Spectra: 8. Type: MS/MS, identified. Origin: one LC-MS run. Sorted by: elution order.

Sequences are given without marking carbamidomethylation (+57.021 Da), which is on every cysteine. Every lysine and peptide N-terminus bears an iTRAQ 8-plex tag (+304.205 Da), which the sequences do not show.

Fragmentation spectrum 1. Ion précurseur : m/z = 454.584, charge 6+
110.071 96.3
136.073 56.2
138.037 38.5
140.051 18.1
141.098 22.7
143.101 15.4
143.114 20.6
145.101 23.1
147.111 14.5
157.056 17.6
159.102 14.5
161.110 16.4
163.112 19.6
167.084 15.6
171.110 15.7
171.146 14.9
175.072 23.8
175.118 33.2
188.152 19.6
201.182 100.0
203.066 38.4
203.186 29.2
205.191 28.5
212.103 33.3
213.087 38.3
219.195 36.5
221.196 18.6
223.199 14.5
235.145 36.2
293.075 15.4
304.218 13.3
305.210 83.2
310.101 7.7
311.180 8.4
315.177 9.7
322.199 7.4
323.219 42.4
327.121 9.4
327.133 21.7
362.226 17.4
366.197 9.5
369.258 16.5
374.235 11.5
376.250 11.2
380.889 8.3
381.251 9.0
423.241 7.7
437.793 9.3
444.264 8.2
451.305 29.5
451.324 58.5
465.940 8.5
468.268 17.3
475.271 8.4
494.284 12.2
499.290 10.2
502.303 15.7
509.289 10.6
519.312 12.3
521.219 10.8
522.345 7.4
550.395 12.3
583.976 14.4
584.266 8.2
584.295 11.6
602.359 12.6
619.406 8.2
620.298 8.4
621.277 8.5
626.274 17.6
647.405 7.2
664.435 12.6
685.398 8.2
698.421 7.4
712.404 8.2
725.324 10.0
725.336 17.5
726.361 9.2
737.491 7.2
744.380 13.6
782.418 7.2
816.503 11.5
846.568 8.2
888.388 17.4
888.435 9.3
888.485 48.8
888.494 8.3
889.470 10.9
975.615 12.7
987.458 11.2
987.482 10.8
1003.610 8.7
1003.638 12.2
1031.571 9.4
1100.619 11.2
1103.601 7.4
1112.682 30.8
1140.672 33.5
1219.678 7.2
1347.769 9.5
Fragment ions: 451.324 [y1 +K], 550.395 [y2 +V], 664.435 [y3 +N], 381.251 [y4++ +P], 369.258 [b1++ +K], 437.793 [b2++ +H], 1003.610 [b3 +E], 502.303 [b3++], 1140.672 [b4 +H], 380.889 [b4+++], 712.404 [b6++ +PW], 475.271 [b6+++], 583.976 [b9+++ +PDN], 647.405 [y3-NH3], 846.568 [a2], 975.615 [a3], 110.071 [H immonium], 305.210 [intact tag]
Candidates:
#1 KHEHPWPDNPDPNVK (99%)
Calculated monoisotopic mass: 2721.4755 Da | Bond coverage: 10 of 14 | Observed mass: 2721.460 Da | Residues whose order the peaks leave open: P5-W6, P7-N9, P10-D11

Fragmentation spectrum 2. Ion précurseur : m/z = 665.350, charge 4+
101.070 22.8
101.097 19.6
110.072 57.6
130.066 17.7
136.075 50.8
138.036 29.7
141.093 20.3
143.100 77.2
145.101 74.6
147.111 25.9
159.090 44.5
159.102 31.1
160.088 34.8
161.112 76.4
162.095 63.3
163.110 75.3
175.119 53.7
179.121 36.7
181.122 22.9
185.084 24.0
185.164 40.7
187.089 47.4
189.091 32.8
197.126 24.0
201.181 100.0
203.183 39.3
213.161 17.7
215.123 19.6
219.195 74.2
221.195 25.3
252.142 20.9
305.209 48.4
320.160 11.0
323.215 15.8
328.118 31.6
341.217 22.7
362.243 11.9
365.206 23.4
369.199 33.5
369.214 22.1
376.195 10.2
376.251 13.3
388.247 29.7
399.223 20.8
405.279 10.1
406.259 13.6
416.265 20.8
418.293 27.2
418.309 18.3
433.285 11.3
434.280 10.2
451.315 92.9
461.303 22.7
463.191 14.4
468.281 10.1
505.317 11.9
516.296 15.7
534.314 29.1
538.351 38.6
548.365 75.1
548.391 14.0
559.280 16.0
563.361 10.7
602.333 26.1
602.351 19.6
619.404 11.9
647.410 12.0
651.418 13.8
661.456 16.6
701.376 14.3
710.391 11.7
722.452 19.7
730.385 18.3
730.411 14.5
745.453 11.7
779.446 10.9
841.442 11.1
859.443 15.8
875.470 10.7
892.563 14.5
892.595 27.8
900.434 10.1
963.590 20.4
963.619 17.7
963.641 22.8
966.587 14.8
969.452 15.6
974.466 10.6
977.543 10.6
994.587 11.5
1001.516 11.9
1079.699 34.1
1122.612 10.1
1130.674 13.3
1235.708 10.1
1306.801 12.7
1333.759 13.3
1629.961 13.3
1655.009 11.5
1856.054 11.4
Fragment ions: 175.119 [y1 +R], 416.265 [y3 +QI], 602.333 [y4 +W], 730.411 [y5 +Q], 859.443 [y6 +E], 974.466 [y7 +D], 406.259 [b1 +T], 534.314 [b2 +Q], 647.410 [b3 +L], 1079.699 [b4 +K], 841.442 [y6-H2O], 619.404 [a3], 101.070 [Q immonium], 136.075 [Y immonium], 159.090 [W immonium]
Candidates:
#1 TQLKPDDYDDEQWQIR (90%)
Calculated monoisotopic mass: 2657.3547 Da | Bond coverage: 10 of 15 | Observed mass: 2657.371 Da | Residues whose order the peaks leave open: P5-D9, Q14-I15

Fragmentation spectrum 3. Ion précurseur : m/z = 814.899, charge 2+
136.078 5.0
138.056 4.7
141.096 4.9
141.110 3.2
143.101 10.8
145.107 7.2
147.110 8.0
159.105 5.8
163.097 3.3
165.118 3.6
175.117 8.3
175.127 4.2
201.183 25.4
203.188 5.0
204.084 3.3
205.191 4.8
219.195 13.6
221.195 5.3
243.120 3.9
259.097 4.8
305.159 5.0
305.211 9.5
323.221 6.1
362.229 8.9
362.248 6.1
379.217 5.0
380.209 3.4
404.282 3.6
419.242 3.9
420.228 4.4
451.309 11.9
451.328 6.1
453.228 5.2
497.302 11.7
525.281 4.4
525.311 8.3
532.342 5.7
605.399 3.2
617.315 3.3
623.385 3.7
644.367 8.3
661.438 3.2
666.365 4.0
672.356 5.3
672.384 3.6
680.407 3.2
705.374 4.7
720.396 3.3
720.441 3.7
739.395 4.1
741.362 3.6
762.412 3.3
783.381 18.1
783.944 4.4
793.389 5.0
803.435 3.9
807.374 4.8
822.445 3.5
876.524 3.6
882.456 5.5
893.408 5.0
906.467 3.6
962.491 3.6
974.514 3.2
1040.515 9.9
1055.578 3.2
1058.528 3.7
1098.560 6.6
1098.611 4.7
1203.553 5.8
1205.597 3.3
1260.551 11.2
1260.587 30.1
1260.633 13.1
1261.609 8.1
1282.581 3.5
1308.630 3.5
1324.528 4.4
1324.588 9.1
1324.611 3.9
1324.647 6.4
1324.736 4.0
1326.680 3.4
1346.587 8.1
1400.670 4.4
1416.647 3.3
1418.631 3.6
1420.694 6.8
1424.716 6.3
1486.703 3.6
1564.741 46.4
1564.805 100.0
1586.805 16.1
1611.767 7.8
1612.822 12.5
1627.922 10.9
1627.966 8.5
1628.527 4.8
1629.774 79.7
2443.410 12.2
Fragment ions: 175.117 [y1 +R], 453.228 [y3 +MF], 362.229 [b1 +G], 672.356 [b3 +YF], 305.159 [y2-NH3], 1203.553 [y9-CH4SO], 497.302 [a2], 644.367 [a3], 136.078 [Y immonium], 305.211 [intact tag]
Candidates:
#1 GYFM[Oxidation]QQTMFR (85%)
Calculated monoisotopic mass: 1627.7794 Da | Bond coverage: 4 of 9 | Observed mass: 1627.783 Da | Residues whose order the peaks leave open: Y2-F3, M4-T7, M8-F9

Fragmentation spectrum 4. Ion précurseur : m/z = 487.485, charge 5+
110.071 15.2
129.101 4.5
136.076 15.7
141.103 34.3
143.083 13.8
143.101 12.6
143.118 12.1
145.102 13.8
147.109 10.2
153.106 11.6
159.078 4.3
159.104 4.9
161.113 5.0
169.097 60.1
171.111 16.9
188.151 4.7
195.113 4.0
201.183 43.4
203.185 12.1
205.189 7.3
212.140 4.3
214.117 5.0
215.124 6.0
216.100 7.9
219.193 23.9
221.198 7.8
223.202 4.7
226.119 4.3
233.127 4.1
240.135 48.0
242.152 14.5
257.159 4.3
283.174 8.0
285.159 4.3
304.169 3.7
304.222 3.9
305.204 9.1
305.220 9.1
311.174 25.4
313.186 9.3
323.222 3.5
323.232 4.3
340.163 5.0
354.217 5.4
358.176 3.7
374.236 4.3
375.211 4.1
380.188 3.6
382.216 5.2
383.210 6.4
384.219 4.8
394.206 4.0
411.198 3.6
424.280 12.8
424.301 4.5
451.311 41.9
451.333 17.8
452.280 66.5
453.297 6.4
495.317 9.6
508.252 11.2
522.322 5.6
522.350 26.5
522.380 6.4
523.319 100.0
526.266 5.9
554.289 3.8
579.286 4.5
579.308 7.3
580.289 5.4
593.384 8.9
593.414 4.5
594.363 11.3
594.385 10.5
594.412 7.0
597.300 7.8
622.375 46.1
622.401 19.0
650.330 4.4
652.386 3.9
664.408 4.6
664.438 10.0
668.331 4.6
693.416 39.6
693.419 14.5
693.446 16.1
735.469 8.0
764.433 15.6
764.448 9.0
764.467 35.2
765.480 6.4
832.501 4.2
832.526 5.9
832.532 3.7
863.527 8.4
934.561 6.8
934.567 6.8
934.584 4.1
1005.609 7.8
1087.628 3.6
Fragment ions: 451.311 [y1 +K], 522.350 [y2 +A], 593.384 [y3 +A], 664.438 [y4 +A], 735.469 [y5 +A], 832.526 [y6 +P], 452.280 [b1 +F], 523.319 [b2 +A], 622.375 [b3 +V], 693.419 [b4 +A], 764.467 [b5 +A], 863.527 [b6 +V], 934.567 [b7 +A], 1005.609 [b8 +A], 424.280 [a1], 495.317 [a2], 594.385 [a3], 214.117 [internal-AAA], 216.100 [internal-TGG], 226.119 [internal-GAP], 240.135 [internal-AAP], 242.152 [internal-AVA], 311.174 [internal-AAPA], 313.186 [internal-AVAA]
Candidates:
#1 FAVAAVAAPAAATGGAPAAAAK (99%)
Calculated monoisotopic mass: 2432.4001 Da | Bond coverage: 14 of 21 | Observed mass: 2432.389 Da | Residues whose order the peaks leave open: P9-A16

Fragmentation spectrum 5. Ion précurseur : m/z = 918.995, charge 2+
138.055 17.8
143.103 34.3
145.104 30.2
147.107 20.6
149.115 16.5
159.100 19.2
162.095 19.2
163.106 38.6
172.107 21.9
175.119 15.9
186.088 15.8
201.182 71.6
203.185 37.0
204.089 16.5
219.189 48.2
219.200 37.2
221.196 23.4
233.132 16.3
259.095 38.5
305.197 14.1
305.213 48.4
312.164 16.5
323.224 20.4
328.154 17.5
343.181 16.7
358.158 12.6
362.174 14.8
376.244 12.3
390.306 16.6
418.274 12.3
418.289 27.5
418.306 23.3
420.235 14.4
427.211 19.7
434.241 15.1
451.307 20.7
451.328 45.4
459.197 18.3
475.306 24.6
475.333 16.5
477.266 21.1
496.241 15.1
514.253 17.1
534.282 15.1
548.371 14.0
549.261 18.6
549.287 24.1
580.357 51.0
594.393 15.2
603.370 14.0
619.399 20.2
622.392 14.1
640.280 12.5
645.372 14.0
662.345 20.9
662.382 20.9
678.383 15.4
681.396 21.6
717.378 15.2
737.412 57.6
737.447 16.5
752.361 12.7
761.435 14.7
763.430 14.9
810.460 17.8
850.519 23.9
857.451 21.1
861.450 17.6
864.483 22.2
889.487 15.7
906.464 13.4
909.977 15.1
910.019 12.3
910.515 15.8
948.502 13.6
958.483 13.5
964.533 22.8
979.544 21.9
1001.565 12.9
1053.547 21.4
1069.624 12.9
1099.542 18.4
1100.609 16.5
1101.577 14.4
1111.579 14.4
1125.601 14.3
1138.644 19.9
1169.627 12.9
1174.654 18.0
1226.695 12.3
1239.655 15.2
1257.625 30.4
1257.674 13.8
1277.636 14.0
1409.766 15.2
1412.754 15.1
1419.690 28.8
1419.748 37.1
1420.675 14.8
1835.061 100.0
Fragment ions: 580.357 [y2 +EK], 1419.690 [y9], 418.289 [b1 +I], 622.392 [b3 +GF], 737.412 [b4 +D], 979.544 [b6 +LE], 1257.625 [b8 +YD], 390.306 [a1], 594.393 [a3], 909.977 [precursor-H2O++], 305.213 [intact tag]
Candidates:
#1 IGFDLEYDEK (90%)
Calculated monoisotopic mass: 1835.9767 Da | Bond coverage: 5 of 9 | Observed mass: 1835.975 Da | Residues whose order the peaks leave open: G2-F3, L5-E6, Y7-D8, E9-K10

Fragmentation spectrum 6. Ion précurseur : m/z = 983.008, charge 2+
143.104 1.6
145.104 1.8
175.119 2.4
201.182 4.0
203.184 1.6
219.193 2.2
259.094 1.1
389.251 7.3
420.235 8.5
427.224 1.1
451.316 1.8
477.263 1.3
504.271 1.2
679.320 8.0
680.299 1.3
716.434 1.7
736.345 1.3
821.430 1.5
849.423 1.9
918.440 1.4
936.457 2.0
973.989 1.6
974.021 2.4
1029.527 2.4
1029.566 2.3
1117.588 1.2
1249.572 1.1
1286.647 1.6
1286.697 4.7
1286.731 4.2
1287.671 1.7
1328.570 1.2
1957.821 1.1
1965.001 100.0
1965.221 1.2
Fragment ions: 175.119 [y1 +R], 389.251 [y3 +TL], 504.271 [y4 +D], 716.434 [y6 +LV], 1029.566 [y9 +PSE], 1286.697 [y12 +GLS], 420.235 [b1 +D], 477.263 [b2 +G], 679.320 [b4 +SD], 736.345 [b5 +G], 849.423 [b6 +L], 936.457 [b7 +S], 1249.572 [b10 +PSE], 918.440 [b7-H2O], 821.430 [a6], 973.989 [precursor-H2O++], 1965.001 [precursor]
Candidates:
#1 DGSDGLSPSELVDTLR (99%)
Calculated monoisotopic mass: 1964.0005 Da | Bond coverage: 10 of 15 | Observed mass: 1964.001 Da | Residues whose order the peaks leave open: S3-D4, P8-E10, L11-V12, T14-L15

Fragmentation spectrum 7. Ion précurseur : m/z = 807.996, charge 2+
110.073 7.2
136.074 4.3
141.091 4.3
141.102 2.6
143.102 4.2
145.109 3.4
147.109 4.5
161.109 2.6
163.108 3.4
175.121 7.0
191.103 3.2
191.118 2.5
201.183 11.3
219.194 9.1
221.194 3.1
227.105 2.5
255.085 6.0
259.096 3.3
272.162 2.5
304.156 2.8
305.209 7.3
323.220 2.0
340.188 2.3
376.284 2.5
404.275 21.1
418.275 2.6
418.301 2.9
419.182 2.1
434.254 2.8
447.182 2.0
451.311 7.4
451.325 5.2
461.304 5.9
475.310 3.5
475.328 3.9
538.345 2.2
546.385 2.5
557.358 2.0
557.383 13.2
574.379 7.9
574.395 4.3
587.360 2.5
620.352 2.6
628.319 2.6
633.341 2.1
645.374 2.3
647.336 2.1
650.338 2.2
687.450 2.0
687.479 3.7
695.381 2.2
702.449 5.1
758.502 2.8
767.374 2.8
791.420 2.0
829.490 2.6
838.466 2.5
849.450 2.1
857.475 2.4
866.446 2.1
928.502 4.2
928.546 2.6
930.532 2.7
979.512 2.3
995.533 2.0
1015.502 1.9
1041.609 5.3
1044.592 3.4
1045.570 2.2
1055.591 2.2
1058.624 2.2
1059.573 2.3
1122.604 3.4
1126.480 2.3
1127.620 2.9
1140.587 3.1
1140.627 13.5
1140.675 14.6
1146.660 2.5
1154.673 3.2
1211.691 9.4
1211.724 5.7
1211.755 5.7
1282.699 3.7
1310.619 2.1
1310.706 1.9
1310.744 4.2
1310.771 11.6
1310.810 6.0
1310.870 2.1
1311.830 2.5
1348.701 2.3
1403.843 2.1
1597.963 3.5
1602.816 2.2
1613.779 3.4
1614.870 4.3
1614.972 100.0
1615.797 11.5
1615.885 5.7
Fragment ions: 175.121 [y1 +R], 557.383 [y5], 857.475 [y8 +AND], 1041.609 [y10 +IA], 1154.673 [y11 +L], 1211.724 [y12 +G], 404.275 [b1 +V], 461.304 [b2 +G], 574.379 [b3 +L], 687.479 [b4 +I], 758.502 [b5 +A], 1058.624 [b8 +AND], 1310.771 [b11-NH3], 376.284 [a1], 546.385 [a3]
Candidates:
#1 VGLIAANDGVLLR (99%)
Calculated monoisotopic mass: 1613.9771 Da | Bond coverage: 7 of 12 | Observed mass: 1613.977 Da | Residues whose order the peaks leave open: A6-D8, G9-L12

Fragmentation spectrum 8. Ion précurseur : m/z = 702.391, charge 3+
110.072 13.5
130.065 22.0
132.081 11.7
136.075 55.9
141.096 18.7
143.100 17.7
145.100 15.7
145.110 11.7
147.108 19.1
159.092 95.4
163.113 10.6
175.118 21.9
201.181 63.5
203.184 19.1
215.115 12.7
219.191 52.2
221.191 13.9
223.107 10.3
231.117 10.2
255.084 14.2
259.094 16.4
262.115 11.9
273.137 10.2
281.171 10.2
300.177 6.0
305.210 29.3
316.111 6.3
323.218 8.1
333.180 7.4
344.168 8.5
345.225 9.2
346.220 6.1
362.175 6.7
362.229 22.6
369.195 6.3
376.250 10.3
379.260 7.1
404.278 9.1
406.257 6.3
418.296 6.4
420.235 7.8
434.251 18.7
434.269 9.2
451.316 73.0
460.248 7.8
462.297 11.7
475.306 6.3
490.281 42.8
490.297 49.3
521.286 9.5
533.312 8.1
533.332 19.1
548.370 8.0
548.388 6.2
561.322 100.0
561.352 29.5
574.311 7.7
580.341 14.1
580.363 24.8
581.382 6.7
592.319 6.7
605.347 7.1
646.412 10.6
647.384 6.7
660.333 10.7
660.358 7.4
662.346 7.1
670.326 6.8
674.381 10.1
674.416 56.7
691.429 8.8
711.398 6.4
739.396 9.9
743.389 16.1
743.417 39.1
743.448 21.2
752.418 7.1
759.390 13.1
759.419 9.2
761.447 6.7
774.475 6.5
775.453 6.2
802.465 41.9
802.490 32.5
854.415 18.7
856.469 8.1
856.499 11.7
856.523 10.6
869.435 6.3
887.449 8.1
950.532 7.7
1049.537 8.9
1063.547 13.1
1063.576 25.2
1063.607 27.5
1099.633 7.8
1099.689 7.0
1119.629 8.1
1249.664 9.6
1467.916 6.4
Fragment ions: 451.316 [y1 +K], 580.363 [y2 +E], 743.417 [y3 +Y], 856.499 [y4 +L], 362.229 [b1 +G], 490.297 [b2 +Q], 561.322 [b3 +A], 674.416 [b4 +L], 802.465 [b5 +Q], 1063.576 [b7 +FN], 1249.664 [b8 +W], 420.235 [y4-NH3++], 462.297 [a2], 533.332 [a3], 646.412 [a4], 774.475 [a5], 460.248 [internal-ALQF], 136.075 [Y immonium], 159.092 [W immonium], 305.210 [intact tag]
Candidates:
#1 GQALQFNWLYEK (99%)
Calculated monoisotopic mass: 2104.1567 Da | Bond coverage: 10 of 11 | Observed mass: 2104.151 Da | Residues whose order the peaks leave open: F6-N7

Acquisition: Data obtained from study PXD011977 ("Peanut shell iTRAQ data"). This one is from Arachis hypogaea. Sample details: run type: fraction series; material: shell; extract: high-pH reversed-phase peptide fraction; itraq channels: mixed treatment conditions. Protein cleavage by trypsin. What were the spectra measured on? TripleTOF 5600.